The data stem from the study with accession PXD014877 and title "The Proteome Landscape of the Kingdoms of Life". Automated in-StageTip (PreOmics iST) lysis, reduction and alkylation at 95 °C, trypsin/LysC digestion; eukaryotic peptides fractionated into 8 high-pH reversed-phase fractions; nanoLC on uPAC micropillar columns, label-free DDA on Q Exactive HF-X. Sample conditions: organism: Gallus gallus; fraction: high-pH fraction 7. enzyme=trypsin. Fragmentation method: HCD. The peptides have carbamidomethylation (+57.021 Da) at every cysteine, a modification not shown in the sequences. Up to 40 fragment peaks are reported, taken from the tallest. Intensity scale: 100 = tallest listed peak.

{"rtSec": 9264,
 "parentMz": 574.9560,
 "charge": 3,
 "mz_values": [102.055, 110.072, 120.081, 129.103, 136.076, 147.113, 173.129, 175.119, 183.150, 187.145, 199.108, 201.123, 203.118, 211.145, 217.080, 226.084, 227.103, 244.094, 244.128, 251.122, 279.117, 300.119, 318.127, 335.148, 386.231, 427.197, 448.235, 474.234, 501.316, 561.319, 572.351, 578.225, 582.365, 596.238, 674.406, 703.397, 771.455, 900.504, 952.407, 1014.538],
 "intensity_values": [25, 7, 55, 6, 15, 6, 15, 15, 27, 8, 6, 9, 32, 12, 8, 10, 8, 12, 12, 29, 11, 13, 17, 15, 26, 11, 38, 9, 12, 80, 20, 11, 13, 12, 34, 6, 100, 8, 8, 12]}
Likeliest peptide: FMTDTINEPILLCR (99%)
Modified residues: only the fixed ones
Monoisotopic mass: 1721.8481 Da
Precursor error: -1.1 ppm
Cleavages seen: 10 of 13
Order not shown by the fragments: F1-M2, T3-T5
Fragment annotation: 102.055: immonium E | 120.081: immonium F | 175.119: y1 | 183.150: int(PI-CO) | 199.108: int(EP-CO) | 211.145: int(PI) | 226.084: int(NE-H2O) | 227.103: int(EP) | 244.094: int(NE) | 251.122: a2 | 279.117: b2 | 318.127: y2-NH3 | 335.148: y2 | 386.231: y6++ | 448.235: y3 | 561.319: y4 | 578.225: b5-H2O | 596.238: b5 | 674.406: y5 | 771.455: y6 | 900.504: y7 | 952.407: b8 | 1014.538: y8